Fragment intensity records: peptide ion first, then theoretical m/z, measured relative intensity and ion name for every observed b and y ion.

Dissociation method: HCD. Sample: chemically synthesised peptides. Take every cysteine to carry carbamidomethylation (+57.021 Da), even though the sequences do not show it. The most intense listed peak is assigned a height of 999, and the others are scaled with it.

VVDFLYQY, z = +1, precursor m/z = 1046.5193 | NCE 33
182.081,20 "y1"
199.144,200 "b2"
310.140,140 "y2"
314.171,999 "b3"
461.239,420 "b4"
473.203,70 "y3"
574.324,230 "b5"
586.287,20 "y4"
737.387,40 "b6"

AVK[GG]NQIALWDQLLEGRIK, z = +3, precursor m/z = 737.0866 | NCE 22
147.113,15 "y1"
171.113,118 "b2"
260.197,15 "y2"
413.251,323 "b3"
420.240,15 "b7²⁺"
473.319,73 "y4"
478.798,59 "y8²⁺"
527.294,29 "b4"
536.311,44 "y9²⁺"
569.822,15 "b9²⁺"
602.362,103 "y5"
627.336,15 "b10²⁺"
629.351,73 "y10²⁺"
655.352,59 "b5"
685.893,59 "y11²⁺"
691.365,29 "b11²⁺"
715.446,118 "y6"
721.412,220 "y12²⁺"
747.907,59 "b12²⁺"
768.436,59 "b6"
777.954,191 "y13²⁺"
828.530,29 "y7"
839.473,44 "b7"
841.983,220 "y14²⁺"
868.970,15 "b14²⁺"
899.005,999 "y15²⁺"
952.557,44 "b8"
975.531,29 "b16²⁺"
1020.073,676 "y16²⁺"
1032.073,44 "b17²⁺"
1071.616,59 "y9"
1253.664,29 "b10"
1257.695,29 "y10"

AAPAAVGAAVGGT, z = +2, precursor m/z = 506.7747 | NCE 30
120.066,585 "y1"
143.081,195 "b2"
177.087,341 "y2"
234.108,122 "y3"
240.134,999 "b3"
311.171,463 "b4"
333.177,366 "y4"
382.208,804 "b5"
404.214,171 "y5"
475.251,24 "y6"
481.277,487 "b6"
532.273,292 "y7"
538.298,901 "b7"
609.336,317 "b8"
631.341,171 "y8"
680.373,366 "b9"
779.441,97 "b10"
870.468,24 "y11"

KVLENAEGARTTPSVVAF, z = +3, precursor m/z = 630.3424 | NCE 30
166.086,549 "y1"
228.171,20 "b2"
237.123,340 "y2"
336.192,20 "y3"
341.255,10 "b3"
470.297,20 "b4"
635.841,90 "b12²⁺"
655.377,20 "b6"
684.367,10 "b13²⁺"
727.884,420 "b14²⁺"
777.418,999 "b15²⁺"
784.420,20 "b7"
826.952,480 "b16²⁺"
862.471,150 "b17²⁺"
1270.675,10 "b12"

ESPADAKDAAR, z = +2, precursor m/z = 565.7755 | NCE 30
175.119,20 "y1"
217.082,30 "b2"
316.180,20 "y6²⁺"
317.193,60 "y3"
373.693,40 "y7²⁺"
409.212,30 "y8²⁺"
432.220,60 "y4"
457.738,999 "y9²⁺"
501.254,140 "y10²⁺"
560.315,60 "y5"
631.352,110 "y6"
746.379,100 "y7"
817.416,70 "y8"
914.469,120 "y9"

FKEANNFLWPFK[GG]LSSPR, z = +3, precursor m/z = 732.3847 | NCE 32
175.119,50 "y1"
272.172,50 "y2"
276.171,50 "b2"
359.204,50 "y3"
401.233,30 "y6²⁺"
405.213,50 "b3"
426.206,30 "b7²⁺"
446.236,180 "y4"
474.767,40 "y7²⁺"
523.293,549 "y8²⁺"
559.320,270 "y5"
575.788,30 "b9²⁺"
590.293,20 "b5"
616.333,110 "y9²⁺"
704.336,90 "b6"
801.458,220 "y6"
851.405,120 "b7"
948.526,240 "y7"
964.489,230 "b8"
1045.579,999 "y8"
1150.568,110 "b9"
1231.658,210 "y9"
1344.742,40 "y10"
1394.689,20 "b11"

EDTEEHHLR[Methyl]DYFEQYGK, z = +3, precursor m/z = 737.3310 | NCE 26
147.113,98 "y1"
204.134,311 "y2"
245.077,98 "b2"
346.124,49 "b3"
367.198,197 "y3"
475.167,66 "b4"
581.268,82 "b9²⁺"
610.291,213 "y9²⁺"
638.781,82 "b10²⁺"
666.833,426 "y10²⁺"
720.313,82 "b11²⁺"
735.362,999 "y11²⁺"
741.269,66 "b6"
771.367,98 "y6"
803.892,786 "y12²⁺"
858.368,229 "b13²⁺"
868.413,639 "y13²⁺"
922.398,524 "b14²⁺"
932.934,410 "y14²⁺"
934.430,98 "y7"
983.458,786 "y15²⁺"
1003.929,262 "b15²⁺"
1032.440,426 "b16²⁺"
1040.972,98 "y16²⁺"

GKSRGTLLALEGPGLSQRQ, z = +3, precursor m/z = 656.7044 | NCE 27
147.076,110 "y1"
186.124,20 "b2"
303.178,70 "y2"
350.709,40 "b7²⁺"
393.217,979 "y7²⁺"
407.251,190 "b8²⁺"
421.728,639 "y8²⁺"
431.236,110 "y3"
442.769,639 "b9²⁺"
486.249,70 "y9²⁺"
499.311,659 "b10²⁺"
518.268,649 "y4"
542.791,90 "y10²⁺"
563.833,500 "b11²⁺"
587.326,20 "b6"
592.343,420 "b12²⁺"
631.352,160 "y5"
634.852,10 "y12²⁺"
640.870,50 "b13²⁺"
669.380,120 "b14²⁺"
688.374,280 "y6"
700.410,100 "b7"
725.922,90 "b15²⁺"
785.426,839 "y7"
813.494,190 "b8"
833.468,10 "b17²⁺"
842.448,999 "y8"
884.531,450 "b9"
891.995,20 "y17²⁺"
911.518,40 "b18²⁺"
971.490,460 "y9"
997.615,190 "b10"
1084.575,90 "y10"
1126.658,300 "b11"
1155.612,70 "y11"
1183.679,280 "b12"

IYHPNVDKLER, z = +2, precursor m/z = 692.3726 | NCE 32
175.119,70 "y1"
277.155,10 "b2"
414.214,500 "b3"
485.769,180 "y8²⁺"
554.299,380 "y9²⁺"
635.831,50 "y10²⁺"
660.367,30 "y5"
759.436,30 "y6"
839.405,20 "b7"
873.479,60 "y7"
970.532,999 "y8"
1107.591,60 "y9"

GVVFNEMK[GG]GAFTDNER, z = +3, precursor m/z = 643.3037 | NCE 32
157.097,220 "b2"
175.119,130 "y1"
256.166,220 "b3"
418.204,210 "y3"
533.231,200 "y4"
576.276,170 "y9²⁺"
634.279,509 "y5"
641.796,100 "y10²⁺"
763.339,120 "y12²⁺"
781.348,529 "y6"
836.873,60 "y13²⁺"
852.385,170 "y7"
909.406,999 "y8"
1151.544,240 "y9"
1282.584,120 "y10"
1411.627,50 "y11"

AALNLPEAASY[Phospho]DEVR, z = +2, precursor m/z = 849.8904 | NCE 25
175.119,20 "y1"
256.166,40 "b3"
274.187,20 "y2"
370.208,200 "b4"
403.230,20 "y3"
483.293,230 "b5"
518.257,10 "y4"
608.748,200 "y10²⁺"
665.290,70 "y11²⁺"
722.311,20 "y12²⁺"
761.287,20 "y5"
778.853,20 "y13²⁺"
780.425,20 "b8"
848.319,80 "y6"
851.462,20 "b9"
919.356,110 "y7"
990.393,60 "y8"
1119.435,40 "y9"
1216.488,999 "y10"
1329.572,50 "y11"
1443.615,30 "y12"